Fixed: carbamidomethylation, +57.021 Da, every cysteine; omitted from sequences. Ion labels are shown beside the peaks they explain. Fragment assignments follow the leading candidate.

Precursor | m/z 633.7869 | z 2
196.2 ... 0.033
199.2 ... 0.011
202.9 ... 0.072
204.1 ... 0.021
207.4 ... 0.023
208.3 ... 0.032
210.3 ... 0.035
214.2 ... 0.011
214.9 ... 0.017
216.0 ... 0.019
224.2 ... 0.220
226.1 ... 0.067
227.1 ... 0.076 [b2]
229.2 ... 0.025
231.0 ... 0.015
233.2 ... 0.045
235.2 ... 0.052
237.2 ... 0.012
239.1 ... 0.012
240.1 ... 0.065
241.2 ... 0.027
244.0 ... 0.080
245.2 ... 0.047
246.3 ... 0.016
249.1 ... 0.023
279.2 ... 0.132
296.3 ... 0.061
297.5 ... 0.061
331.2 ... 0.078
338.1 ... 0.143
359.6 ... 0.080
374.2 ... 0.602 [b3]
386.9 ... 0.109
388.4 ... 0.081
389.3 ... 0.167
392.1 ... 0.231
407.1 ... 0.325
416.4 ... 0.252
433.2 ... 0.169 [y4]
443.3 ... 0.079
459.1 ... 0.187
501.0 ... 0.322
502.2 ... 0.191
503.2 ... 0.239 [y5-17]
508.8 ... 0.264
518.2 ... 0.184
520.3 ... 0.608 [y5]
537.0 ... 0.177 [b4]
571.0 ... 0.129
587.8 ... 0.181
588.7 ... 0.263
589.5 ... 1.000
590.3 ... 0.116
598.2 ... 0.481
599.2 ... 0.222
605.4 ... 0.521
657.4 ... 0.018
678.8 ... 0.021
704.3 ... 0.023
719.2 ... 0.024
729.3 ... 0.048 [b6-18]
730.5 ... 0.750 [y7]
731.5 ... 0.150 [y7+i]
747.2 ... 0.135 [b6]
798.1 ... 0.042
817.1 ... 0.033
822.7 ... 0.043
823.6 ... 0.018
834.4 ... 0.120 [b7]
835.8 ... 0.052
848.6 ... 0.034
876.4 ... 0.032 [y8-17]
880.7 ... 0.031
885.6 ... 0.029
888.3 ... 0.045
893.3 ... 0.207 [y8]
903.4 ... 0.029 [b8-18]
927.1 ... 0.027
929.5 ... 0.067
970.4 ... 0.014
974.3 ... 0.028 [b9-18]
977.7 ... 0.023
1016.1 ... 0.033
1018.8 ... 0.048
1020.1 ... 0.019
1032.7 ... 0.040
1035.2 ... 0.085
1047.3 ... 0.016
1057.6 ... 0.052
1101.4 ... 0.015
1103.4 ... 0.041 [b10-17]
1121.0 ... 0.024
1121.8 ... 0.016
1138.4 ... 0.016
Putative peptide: [Gln->pyro-Glu]-QDM[Oxidation]YPLSSAQK
P(correct): 98%
Formula: C54H83N13O20S
Calculated monoisotopic mass: 1265.5598 Da
Precursor mass error: -0.4 ppm
Intensity explained: 31%
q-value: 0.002
Protein match: Surfactin synthase subunit 2 (srfAB, Q04747)
Species: Bacillus subtilis

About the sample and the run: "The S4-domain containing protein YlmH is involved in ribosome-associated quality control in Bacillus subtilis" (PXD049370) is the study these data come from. The analysed material came from Bacillus subtilis subsp. subtilis str. 168. Experimental condition: strain: 168; material: cells; medium: LB; extract: anti-FLAG affinity pull-down, in-gel tryptic digest. For digestion, trypsin was used. Tandem mass spectra were obtained on Q Exactive Plus. Fragment masses are of low resolution, good to about 0.5 m/z.